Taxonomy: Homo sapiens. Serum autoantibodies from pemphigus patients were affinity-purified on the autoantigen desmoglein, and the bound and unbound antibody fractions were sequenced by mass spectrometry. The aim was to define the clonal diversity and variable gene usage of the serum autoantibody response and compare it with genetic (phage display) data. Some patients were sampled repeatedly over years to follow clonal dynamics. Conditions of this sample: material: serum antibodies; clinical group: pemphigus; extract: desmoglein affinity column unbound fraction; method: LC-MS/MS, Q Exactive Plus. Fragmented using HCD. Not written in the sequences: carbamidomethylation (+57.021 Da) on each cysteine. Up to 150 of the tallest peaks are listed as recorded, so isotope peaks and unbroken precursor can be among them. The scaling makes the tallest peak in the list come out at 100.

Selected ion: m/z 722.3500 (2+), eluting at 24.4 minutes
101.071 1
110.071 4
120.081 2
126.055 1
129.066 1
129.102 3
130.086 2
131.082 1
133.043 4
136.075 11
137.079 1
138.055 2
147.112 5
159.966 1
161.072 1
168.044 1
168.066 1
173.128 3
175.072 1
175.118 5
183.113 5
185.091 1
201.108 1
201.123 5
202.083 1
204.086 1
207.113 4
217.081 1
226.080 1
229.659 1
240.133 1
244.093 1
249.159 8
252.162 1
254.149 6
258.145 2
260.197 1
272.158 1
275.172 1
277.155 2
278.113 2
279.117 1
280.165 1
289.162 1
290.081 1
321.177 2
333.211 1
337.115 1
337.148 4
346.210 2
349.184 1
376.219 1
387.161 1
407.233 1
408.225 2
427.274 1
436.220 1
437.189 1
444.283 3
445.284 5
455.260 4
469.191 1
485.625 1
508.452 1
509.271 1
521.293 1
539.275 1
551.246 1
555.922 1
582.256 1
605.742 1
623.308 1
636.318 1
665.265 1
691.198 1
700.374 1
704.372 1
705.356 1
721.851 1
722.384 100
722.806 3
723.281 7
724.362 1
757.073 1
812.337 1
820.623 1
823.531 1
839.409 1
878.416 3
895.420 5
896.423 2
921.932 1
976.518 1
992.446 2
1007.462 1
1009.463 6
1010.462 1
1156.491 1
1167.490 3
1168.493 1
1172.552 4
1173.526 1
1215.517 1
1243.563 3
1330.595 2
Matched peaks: 136.075 imm Y, 1009.463 y(9), 254.149 b(3)-18, 895.420 y(8), 183.113 b(2)-18, 147.112 y(1), 201.123 b(2), 1172.552 y(10), 129.102 y(1)-18, 173.128 a(2), 1243.563 y(11), 130.086 y(1)-17, 1330.595 y(12), 346.210 y(3), 896.423 y(8)+i, 278.113 int. YN, 258.145 y(2)-17, 992.446 y(9)-17, 272.158 b(3), 724.362 y(6), 101.071 imm Q, 1010.462 y(9)+i, 275.172 y(2), 623.308 y(5), 509.271 y(4), 279.117 int. YN+i, 137.079 imm Y+i, 387.161 int. NGNT
Peptide: ISAYNGNTNYAQK
Estimated probability: 0.99
Lower-ranked matches: -
Monoisotopic mass: 1442.6790 Da
Bonds covered: 11 of 12
Taxon: Homo sapiens
Residues whose order the peaks leave open: G6-N7